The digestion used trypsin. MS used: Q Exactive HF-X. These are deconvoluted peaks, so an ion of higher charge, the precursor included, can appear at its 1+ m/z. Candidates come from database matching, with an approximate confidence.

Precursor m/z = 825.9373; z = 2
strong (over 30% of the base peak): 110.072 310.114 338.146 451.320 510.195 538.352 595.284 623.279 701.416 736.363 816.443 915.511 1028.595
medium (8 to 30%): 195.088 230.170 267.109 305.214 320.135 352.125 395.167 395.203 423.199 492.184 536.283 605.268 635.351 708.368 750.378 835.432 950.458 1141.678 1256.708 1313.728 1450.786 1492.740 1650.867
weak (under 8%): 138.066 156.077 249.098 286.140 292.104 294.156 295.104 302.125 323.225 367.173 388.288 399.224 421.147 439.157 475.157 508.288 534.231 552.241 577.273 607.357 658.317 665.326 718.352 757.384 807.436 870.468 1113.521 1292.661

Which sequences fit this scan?
AEHGDILVDYSK(tmtpro) (99%)

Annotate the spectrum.
451.320 [y1]; 538.352 [y2]; 701.416 [y3]; 816.443 [y4]; 915.511 [y5]; 1028.595 [y6]; 1141.678 [y7]; 1256.708 [y8]; 1313.728 [y9]; 1450.786 [y10]; 338.146 [b3]; 395.167 [b4]; 510.195 [b5]; 623.279 [b6]; 736.363 [b7]; 835.432 [b8]; 950.458 [b9]; 1113.521 [b10]; 320.135 [b3-H2O]; 492.184 [b5-H2O]; 605.268 [b6-H2O]; 718.352 [b7-H2O]; 367.173 [a4]; 595.284 [a6]; 708.368 [a7]; 807.436 [a8]; 1650.867 [parent]; 195.088 [int(HG)]; 249.098 [int(EH-H2O)]; 267.109 [int(EH)]; 286.140 [int(GDI)]; 310.114 [int(HGD)]; 399.224 [int(GDIL)]; 423.199 [int(HGDI)]; 439.157 [int(EHGD)]; 110.072 [Imm-H]; 305.214 [cleaved tag]

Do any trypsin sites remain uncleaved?
No site was missed.

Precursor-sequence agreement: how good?
m/z (calc) = 825.9365; error = +0.9 ppm.

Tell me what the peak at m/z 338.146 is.
That peak, m/z 338.146, is b3: the first 3 residues (AEH), charge 1+.